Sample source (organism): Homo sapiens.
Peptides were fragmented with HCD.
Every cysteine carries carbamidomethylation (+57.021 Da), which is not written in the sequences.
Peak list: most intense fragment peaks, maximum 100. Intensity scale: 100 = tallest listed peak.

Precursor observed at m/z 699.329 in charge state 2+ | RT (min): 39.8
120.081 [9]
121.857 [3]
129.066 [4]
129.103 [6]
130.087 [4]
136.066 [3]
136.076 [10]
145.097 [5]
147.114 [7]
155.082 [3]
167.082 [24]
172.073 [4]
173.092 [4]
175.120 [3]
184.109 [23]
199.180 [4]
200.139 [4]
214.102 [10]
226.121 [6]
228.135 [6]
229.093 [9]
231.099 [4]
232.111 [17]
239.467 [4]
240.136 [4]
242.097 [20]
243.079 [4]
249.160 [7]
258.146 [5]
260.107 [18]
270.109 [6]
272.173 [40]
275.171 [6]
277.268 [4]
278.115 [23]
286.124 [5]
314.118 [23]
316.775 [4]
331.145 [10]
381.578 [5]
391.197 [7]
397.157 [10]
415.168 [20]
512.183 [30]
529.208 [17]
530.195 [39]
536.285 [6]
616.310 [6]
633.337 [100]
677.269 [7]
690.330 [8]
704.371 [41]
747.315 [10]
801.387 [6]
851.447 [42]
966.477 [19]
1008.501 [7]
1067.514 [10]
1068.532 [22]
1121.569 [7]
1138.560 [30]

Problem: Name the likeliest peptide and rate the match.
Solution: QMATDFAPNFQK
Confidence: firm, 99%
Other possibilities: none

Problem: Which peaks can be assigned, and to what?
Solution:
| m/z | ion |
|---|---|
| 147.114 | y1 +K |
| 275.171 | y2 +Q |
| 536.285 | y4 +NF |
| 633.337 | y5 +P |
| 704.371 | y6 +A |
| 851.447 | y7 +F |
| 966.477 | y8 +D |
| 1067.514 | y9 +T |
| 1138.560 | y10 +A |
| 260.107 | b2 +QM |
| 331.145 | b3 +A |
| 129.103 | y1-18 |
| 130.087 | y1-17 |
| 258.146 | y2-17 |
| 616.310 | y5-17 |
| 242.097 | b2-18 |
| 243.079 | b2-17 |
| 314.118 | b3-17 |
| 415.168 | b4-17 |
| 529.208 | b5-18 |
| 530.195 | b5-17 |
| 677.269 | b6-17 |
| 747.315 | b7-18 |
| 232.111 | a2 |
| 690.330 | precursor-18^2+ |
| 145.097 | internal-AT-28 |
| 155.082 | internal-AT-18 |
| 173.092 | internal-AT |
| 120.081 | imm(F) |

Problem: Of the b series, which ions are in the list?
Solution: b2 and b3.

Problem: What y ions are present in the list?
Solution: y1, y2, y4, y5, y6, y7, y8, y9 and y10.

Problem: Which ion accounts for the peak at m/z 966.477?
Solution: m/z: 966.477 | Ion: y8 | Description: the last 8 residues (DFAPNFQK), charge 1+

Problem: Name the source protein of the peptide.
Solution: Ran-binding protein 6 (RANBP6, O60518), residues 433 to 444.